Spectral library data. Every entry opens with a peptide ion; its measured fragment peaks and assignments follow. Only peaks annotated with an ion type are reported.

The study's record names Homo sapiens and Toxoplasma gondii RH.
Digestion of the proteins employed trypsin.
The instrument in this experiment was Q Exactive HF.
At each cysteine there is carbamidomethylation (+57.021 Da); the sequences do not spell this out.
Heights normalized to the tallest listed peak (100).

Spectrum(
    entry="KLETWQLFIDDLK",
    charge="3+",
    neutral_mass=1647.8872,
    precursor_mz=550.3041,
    mz_array=np.array([101.071, 120.081, 129.103, 147.113, 159.092, 260.197, 490.252, 603.332, 658.359, 750.405]),
    intensity_array=np.array([6, 60, 17, 18, 11, 18, 40, 71, 71, 100]),
    ann=["imm Q", "imm F", "y1-H2O", "y1", "imm W", "y2", "y4", "y5", "b5", "y6"]
)
How sure: 99%

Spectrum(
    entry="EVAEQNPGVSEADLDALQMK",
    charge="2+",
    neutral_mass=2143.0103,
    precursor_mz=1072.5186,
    mz_array=np.array([229.119, 329.146, 388.203, 389.188, 406.212, 411.189, 428.215, 519.297, 590.338, 705.365, 737.367, 808.355, 818.442, 858.414, 933.466, 1220.598, 1473.733]),
    intensity_array=np.array([2, 2, 2, 2, 2, 2, 2, 3, 7, 5, 6, 7, 6, 5, 8, 33, 100]),
    ann=["b2", "internal AEQ", "y3-H2O", "y3-NH3", "y3", "b4-H2O", "internal VAEQ", "y4", "y5", "y6", "y14++", "b8-NH3", "y7", "y16++", "y8", "y11", "y14"]
)
How sure: 99%

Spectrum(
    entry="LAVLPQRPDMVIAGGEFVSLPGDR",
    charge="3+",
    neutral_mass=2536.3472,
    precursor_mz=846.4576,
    mz_array=np.array([175.119, 284.197, 427.194, 444.221, 557.306, 594.297, 644.338, 725.339, 743.407, 890.470, 990.561, 1019.520, 1062.518, 1076.533, 1127.597, 1133.557, 1204.594, 1220.672, 1299.677, 1317.677, 1333.760]),
    intensity_array=np.array([4, 6, 3, 13, 9, 5, 22, 4, 17, 27, 9, 8, 10, 15, 100, 54, 31, 35, 18, 13, 5]),
    ann=["y1", "b3", "y4-NH3", "y4", "y5", "y12-NH3++", "y6", "internal PQRPDM", "y7", "y8", "b9", "y9", "y20-NH3++", "y10", "y21++", "y11", "y12", "b11", "y13-H2O", "y13", "b12"]
)
How sure: 99%

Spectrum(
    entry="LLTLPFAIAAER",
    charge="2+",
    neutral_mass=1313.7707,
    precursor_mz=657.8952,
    mz_array=np.array([120.081, 175.119, 187.144, 199.181, 215.139, 217.134, 227.176, 245.129, 310.214, 316.166, 328.225, 446.237, 559.325, 613.327, 630.359, 777.430, 874.479, 987.563, 1088.609]),
    intensity_array=np.array([4, 3, 5, 3, 2, 1, 3, 1, 6, 2, 4, 1, 2, 1, 5, 7, 100, 13, 25]),
    ann=["imm F", "y1", "internal LT-CO", "a2", "internal LT", "internal PF-CO", "b2", "internal PF", "b3-H2O", "internal PFA", "b3", "y4", "y5", "y6-NH3", "y6", "y7", "y8", "y9", "y10"]
)
How sure: 99%

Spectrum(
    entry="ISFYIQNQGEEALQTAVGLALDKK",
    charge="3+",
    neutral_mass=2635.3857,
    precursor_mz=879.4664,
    mz_array=np.array([120.081, 136.076, 201.124, 242.150, 275.208, 330.182, 348.191, 390.236, 483.260, 511.258, 574.355, 744.462, 752.391, 843.532, 914.567, 998.536, 1015.619, 1126.629, 1143.659, 1327.782]),
    intensity_array=np.array([15, 7, 8, 7, 8, 21, 6, 7, 11, 10, 20, 90, 12, 53, 63, 57, 100, 24, 38, 67]),
    ann=["imm F", "imm Y", "b2", "internal GLA", "y2", "b3-H2O", "b3", "y3", "a4", "b4", "y5", "y7", "b6", "y8", "y9", "y19-NH3++", "y10", "y11-NH3", "y11", "y13"]
)
How sure: 90%